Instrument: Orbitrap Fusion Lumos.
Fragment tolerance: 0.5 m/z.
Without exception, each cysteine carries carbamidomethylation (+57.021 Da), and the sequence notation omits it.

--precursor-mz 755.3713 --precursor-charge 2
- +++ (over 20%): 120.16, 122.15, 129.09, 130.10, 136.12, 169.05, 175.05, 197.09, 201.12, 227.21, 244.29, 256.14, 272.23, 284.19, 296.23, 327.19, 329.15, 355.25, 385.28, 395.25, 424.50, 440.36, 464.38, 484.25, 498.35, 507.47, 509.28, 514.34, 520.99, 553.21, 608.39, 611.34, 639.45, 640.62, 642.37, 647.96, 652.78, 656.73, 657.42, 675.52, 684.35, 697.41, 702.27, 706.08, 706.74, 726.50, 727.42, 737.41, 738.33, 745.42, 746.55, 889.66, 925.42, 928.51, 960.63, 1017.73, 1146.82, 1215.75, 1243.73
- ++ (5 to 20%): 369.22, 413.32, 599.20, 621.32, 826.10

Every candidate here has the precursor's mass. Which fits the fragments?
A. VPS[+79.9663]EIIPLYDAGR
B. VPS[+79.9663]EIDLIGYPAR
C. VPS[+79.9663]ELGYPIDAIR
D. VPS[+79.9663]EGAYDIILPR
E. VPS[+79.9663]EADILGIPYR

Option D: VPS[+79.9663]EGAYDIILPR. Matched b and y ions by option: 7 for A, 8 for B, 10 for C, 15 for D and 7 for E.

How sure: 0.99
Matched peaks: y1 (175.05), y2 (272.23), y3 (385.28), y4 (498.35), y5 (611.34), y6 (726.50), y7 (889.66), y8 (960.63), y9 (1017.73), y9++ (509.28), b2 (197.09), b6 (621.32), y11-H3PO4 (1215.75), y11-H3PO4++ (608.39), b4-H3PO4 (395.25), a2 (169.05), precursor-H3PO4++ (706.74), precursor-H2O++ (746.55), imm. Y (136.12), y6 M+1 (727.42)